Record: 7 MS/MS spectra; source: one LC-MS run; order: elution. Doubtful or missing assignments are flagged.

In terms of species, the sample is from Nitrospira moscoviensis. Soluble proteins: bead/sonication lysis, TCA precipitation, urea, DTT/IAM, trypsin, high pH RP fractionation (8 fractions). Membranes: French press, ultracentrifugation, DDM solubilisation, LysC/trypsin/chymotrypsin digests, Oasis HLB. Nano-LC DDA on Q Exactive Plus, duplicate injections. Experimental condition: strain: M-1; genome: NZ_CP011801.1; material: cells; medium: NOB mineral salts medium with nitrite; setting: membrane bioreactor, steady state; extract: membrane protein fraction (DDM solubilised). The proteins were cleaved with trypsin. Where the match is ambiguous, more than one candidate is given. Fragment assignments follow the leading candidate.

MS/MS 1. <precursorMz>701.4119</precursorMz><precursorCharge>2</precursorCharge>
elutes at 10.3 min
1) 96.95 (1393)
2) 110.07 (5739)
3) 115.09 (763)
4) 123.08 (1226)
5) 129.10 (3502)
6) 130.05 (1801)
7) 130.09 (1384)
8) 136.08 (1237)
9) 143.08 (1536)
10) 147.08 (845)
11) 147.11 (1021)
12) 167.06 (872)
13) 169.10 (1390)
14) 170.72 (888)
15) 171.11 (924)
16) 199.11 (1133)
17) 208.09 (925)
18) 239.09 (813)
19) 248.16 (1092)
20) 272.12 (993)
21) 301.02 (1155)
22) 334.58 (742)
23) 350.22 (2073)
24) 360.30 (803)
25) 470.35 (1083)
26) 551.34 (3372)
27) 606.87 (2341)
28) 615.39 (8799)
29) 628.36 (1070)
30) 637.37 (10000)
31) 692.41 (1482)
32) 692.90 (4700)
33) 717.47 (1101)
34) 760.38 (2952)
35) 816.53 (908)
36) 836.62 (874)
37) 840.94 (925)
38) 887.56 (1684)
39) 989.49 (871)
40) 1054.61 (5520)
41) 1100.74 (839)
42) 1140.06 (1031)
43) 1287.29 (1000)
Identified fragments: 147.11 (y1), 248.16 (y2), 717.47 (y6), 816.53 (y7), 887.56 (y8), 615.39 (y11^2+), 272.12 (b3), 628.36 (b12^2+), 129.10 (y1-H2O), 130.09 (y1-NH3), 606.87 (y11-NH3^2+), 692.41 (parent-H2O^2+), 692.90 (parent-NH3^2+)
Top hit: GDVSRAVIVRTTK
Assignment confidence: 90%
Protein: Large ribosomal subunit protein uL14 (rplN, A0A0K2G9V3)
Observed mass: 1400.809 Da

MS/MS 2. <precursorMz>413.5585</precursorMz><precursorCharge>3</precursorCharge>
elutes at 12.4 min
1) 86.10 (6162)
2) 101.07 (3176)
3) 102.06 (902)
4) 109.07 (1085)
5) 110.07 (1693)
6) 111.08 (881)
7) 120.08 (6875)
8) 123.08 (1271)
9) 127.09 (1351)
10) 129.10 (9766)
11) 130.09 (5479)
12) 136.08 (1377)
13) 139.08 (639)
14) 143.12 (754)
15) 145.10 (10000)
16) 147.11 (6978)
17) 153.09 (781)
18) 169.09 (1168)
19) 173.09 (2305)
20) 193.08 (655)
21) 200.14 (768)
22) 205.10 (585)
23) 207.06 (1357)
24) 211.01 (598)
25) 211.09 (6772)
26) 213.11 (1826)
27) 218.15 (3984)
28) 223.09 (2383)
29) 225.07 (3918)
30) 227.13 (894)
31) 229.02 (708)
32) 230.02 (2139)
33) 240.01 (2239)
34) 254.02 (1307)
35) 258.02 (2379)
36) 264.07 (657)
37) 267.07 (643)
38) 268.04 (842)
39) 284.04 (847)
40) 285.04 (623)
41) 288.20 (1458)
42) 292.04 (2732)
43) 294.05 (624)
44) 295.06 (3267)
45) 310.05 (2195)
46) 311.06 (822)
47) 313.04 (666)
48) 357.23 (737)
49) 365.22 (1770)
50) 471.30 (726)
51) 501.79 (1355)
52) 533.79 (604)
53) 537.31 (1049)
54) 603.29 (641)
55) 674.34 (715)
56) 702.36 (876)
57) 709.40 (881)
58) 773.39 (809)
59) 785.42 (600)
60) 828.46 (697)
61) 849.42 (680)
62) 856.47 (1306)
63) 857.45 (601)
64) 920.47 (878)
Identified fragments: 147.11 (y1), 218.15 (y2), 365.22 (y3), 533.79 (y9^2+), 173.09 (b2), 129.10 (y1-H2O), 130.09 (y1-NH3), 200.14 (y2-H2O), 501.79 (y9-CH4SO^2+), 145.10 (a2), 102.06 (Imm-E), 120.08 (Imm-F)
Top hit: TAERVM[Oxidation]AVFAK
Assignment confidence: 65%
Observed mass: 1237.654 Da

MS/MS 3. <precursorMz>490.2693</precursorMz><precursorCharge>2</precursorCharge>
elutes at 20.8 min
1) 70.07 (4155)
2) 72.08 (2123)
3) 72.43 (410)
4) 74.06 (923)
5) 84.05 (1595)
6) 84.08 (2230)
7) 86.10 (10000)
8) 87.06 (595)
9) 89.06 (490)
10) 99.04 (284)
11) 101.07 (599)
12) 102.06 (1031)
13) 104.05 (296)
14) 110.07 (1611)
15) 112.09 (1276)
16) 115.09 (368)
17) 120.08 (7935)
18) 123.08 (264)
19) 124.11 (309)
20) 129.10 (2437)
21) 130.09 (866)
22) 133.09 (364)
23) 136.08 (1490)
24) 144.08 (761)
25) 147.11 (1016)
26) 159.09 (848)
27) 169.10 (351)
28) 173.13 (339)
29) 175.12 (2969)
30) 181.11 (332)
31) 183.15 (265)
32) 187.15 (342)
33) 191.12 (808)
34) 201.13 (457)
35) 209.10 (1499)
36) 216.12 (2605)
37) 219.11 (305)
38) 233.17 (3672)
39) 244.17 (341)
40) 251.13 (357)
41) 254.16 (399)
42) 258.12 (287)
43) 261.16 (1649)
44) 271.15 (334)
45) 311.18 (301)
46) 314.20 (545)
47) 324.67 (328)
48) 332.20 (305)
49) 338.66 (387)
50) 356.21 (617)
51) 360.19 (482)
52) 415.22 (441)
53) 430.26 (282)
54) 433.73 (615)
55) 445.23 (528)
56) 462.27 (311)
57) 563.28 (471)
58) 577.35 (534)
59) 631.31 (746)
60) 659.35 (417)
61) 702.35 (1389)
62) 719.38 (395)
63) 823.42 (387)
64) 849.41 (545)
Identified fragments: 175.12 (y1), 324.67 (y4^2+), 719.38 (y5), 360.19 (y5^2+), 433.73 (y6^2+), 261.16 (b2), 332.20 (b3), 314.20 (y2-NH3), 445.23 (y3-NH3), 702.35 (y5-NH3), 849.41 (y6-NH3), 631.31 (b5-H2O), 233.17 (a2), 191.12 (FA-CO internal), 219.11 (FA internal), 258.12 (AW internal), 86.10 (Imm-L/I), 104.05 (Imm-M), 112.09 (Imm-R-NH3), 120.08 (Imm-F), 159.09 (Imm-W)
Top hit: LFAWMRR
Assignment confidence: 45%
Observed mass: 978.524 Da

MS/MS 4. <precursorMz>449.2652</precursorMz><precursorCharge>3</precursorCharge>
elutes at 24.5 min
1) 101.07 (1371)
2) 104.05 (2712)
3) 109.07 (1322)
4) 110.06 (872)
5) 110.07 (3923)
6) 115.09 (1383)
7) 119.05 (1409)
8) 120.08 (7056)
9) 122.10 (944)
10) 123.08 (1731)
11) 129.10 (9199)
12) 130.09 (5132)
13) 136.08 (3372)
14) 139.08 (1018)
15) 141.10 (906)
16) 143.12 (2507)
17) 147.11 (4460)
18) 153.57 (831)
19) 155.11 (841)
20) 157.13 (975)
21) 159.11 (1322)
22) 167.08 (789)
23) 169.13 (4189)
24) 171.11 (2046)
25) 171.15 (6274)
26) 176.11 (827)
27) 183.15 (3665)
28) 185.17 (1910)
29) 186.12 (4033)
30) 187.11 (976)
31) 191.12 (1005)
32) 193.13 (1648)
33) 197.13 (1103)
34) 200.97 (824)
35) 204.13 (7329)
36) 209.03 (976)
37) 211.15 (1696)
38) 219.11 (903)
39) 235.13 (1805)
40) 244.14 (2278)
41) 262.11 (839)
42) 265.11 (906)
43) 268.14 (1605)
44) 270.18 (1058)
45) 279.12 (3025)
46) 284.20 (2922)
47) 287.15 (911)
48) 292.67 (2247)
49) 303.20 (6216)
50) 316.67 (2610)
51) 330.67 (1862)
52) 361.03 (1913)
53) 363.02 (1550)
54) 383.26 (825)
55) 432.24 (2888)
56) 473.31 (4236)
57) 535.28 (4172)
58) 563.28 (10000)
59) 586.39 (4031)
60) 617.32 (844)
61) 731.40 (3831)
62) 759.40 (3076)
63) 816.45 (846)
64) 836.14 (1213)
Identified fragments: no ion series assigned
Top hit: unassigned
Observed mass: 1344.774 Da

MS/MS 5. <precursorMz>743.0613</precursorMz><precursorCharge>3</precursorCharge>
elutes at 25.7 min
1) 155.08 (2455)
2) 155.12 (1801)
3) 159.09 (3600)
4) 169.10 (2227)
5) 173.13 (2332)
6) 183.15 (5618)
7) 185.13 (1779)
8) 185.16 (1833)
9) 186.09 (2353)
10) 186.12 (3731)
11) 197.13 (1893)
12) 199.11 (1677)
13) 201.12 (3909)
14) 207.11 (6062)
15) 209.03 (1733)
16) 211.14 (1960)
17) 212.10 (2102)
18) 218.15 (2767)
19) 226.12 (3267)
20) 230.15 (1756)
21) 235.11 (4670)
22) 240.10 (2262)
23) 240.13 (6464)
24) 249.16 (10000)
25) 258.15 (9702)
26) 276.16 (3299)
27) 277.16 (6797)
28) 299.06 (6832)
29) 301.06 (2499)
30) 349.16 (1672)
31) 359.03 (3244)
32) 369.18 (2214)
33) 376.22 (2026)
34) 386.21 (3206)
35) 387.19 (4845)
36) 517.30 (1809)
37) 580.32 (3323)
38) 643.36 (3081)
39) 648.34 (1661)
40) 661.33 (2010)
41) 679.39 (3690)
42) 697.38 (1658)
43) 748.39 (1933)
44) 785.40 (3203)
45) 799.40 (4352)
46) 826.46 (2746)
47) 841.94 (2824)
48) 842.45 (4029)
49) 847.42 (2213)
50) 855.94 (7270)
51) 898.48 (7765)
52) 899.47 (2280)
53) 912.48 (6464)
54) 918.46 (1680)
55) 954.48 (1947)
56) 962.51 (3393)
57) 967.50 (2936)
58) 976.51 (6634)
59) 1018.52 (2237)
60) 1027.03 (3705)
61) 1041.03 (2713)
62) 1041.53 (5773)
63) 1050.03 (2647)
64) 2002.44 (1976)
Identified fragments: 276.16 (y2), 517.30 (y4), 748.39 (y12^2+), 277.16 (b2), 376.22 (b3), 855.94 (b14^2+), 912.48 (b15^2+), 976.51 (b16^2+), 1041.03 (b17^2+), 258.15 (y2-H2O), 386.21 (y3-H2O), 387.19 (y3-NH3), 661.33 (b11-NH3^2+), 847.42 (b14-NH3^2+), 967.50 (b16-H2O^2+), 249.16 (a2), 1041.53 (b17^2+ isotope)
Top hit: LYVAERSYERAQMLLQEK
Assignment confidence: 90%
Protein: Putative Heavy metal efflux system, membrane fusion protein (NITMOv2_2615, A0A0K2GDK0)
Observed mass: 2226.162 Da

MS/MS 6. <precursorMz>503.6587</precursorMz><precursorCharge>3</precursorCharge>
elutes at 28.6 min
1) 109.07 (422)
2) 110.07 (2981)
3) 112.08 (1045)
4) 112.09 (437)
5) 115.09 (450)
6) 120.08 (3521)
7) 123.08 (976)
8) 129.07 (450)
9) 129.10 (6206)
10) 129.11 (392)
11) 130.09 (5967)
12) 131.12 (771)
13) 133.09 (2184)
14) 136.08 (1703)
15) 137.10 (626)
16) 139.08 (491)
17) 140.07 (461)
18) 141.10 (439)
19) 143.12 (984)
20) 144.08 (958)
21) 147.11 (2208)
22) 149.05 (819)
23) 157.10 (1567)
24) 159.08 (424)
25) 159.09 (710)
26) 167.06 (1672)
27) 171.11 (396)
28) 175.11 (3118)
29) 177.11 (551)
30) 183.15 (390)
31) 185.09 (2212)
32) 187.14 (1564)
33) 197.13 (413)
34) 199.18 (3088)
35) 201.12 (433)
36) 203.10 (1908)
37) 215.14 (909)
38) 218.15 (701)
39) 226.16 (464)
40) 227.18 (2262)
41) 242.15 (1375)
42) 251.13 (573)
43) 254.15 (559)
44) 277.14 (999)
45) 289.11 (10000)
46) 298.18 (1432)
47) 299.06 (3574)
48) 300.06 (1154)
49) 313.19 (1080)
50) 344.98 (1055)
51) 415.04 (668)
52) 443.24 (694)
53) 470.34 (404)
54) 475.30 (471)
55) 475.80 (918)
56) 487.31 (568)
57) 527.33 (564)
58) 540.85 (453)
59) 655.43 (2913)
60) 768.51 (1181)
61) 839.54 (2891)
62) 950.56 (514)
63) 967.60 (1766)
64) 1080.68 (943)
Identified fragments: 147.11 (y1), 218.15 (y2), 655.43 (y6), 768.51 (y7), 839.54 (y8), 967.60 (y9), 1080.68 (y10), 540.85 (y10^2+), 203.10 (b2), 129.10 (y1-H2O), 130.09 (y1-NH3), 201.12 (y2-NH3), 475.80 (y9-NH3^2+), 185.09 (b2-H2O), 298.18 (b3-H2O), 175.11 (a2), 313.19 (LQA internal), 112.09 (Imm-R-NH3)
Top hit: TTLLLQALPRLAAK
Assignment confidence: 99%
Protein: DNA repair protein RadA (radA, A0A0K2GBC9)
Observed mass: 1507.954 Da

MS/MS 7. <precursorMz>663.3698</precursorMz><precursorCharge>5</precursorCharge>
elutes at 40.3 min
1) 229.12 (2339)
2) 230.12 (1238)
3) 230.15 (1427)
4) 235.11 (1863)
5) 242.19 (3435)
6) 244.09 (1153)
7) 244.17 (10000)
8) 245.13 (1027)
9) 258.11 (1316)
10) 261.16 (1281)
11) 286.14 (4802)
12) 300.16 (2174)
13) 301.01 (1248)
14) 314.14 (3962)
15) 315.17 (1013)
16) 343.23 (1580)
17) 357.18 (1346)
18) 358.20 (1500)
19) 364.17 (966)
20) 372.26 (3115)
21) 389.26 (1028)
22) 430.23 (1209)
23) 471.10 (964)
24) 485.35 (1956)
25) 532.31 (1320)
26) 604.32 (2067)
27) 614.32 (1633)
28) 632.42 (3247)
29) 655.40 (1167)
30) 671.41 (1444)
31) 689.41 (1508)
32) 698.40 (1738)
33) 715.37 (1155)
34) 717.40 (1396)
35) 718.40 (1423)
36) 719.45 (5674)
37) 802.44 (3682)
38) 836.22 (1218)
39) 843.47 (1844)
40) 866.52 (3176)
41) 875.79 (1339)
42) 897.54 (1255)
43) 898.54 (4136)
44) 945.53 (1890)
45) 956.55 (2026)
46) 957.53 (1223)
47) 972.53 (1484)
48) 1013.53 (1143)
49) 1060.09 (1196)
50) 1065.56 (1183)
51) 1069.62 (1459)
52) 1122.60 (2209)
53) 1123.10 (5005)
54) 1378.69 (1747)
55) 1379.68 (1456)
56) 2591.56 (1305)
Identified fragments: 244.17 (y2), 372.26 (y3), 485.35 (y4), 632.42 (y5), 719.45 (y6), 866.52 (y7), 1122.60 (y18^2+), 300.16 (b3), 614.32 (b6), 956.55 (b9), 1069.62 (b10), 1065.56 (y9-NH3), 286.14 (GEV internal), 315.17 (VSQ internal), 343.23 (LTK internal), 389.26 (FLK internal), 430.23 (SQLT internal), 1123.10 (y18^2+ isotope)
Top hit: IGEVSQLTKLPAYVLRFWESEFSFLKPK
Assignment confidence: 90%
Protein: Transcriptional regulator, MerR family (NITMOv2_4462, A0A0K2GIS1)
Observed mass: 3311.813 Da